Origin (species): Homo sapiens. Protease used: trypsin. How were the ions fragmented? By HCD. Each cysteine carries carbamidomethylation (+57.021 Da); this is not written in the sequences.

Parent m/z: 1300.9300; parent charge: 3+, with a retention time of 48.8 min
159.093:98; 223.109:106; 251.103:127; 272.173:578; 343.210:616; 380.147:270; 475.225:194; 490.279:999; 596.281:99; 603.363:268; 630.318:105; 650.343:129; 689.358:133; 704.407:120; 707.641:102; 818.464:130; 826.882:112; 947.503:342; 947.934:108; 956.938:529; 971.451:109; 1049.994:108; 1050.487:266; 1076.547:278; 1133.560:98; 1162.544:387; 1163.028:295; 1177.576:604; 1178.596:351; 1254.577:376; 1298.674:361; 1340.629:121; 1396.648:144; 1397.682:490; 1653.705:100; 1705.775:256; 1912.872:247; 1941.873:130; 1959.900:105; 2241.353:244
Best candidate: DNTTGSNSSLNTSLPSPGAWPYSASDNSFTNVHSTSAK as its M+1 isotope
P(correct): 0.55
Neutral mass: 3899.768 Da (M+1 peak)
Interpreted peaks:
159.093 → immonium W
596.281 → int(PSPGAW)
630.318 → y6
826.882 → y16^2
947.934 → y18-H2O^2
956.938 → y18^2
1049.994 → y19^2
1050.487 → y19^2 M+1
1162.544 → y22^2
1178.596 → y11
1254.577 → y24^2
1396.648 → y27-NH3^2
1912.872 → y18